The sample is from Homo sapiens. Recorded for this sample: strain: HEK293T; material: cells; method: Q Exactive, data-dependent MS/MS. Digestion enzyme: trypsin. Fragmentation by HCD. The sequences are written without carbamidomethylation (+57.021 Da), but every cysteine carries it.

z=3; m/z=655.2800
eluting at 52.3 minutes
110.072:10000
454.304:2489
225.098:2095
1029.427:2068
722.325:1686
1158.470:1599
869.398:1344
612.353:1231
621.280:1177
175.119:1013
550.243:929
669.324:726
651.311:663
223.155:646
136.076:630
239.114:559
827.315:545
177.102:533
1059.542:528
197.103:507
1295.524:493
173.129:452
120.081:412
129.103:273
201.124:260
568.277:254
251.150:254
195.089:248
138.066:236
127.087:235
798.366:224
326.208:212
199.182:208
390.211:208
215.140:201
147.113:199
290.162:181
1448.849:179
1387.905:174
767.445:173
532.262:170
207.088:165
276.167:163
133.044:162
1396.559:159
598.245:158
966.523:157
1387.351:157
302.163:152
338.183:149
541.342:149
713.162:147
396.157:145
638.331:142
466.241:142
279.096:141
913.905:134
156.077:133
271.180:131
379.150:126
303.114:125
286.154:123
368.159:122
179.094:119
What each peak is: y1 at 175.119; y3 at 390.211; y4 at 550.243; y5 at 621.280; y6 at 722.325; y7 at 869.398; y8 at 1029.427; y9 at 1158.470; y10 at 1295.524; y11 at 1396.559; y15++ at 913.905; b2 at 225.098; b3 at 338.183; b5 at 568.277; b6 at 669.324; y2-NH3 at 286.154; b2-H2O at 207.088; b6-H2O at 651.311; a2 at 197.103; internal SI-CO at 173.129; internal SI at 201.124; internal IT at 215.140; internal TH at 239.114; internal ETH at 368.159; imm. H at 110.072; imm. F at 120.081; imm. C(cam) at 133.044
ID: HSITETHECFTACSQR
Confidence: 90%
PTMs: only the fixed ones | Precursor mass error: -6.7 ppm | Intensity explained: 70% | Protein: Mdm2-binding protein (MTBP, Q96DY7) | Protein positions: 845-860 | Taxon: Homo sapiens | Order not shown by the fragments: T4-E5, S14-Q15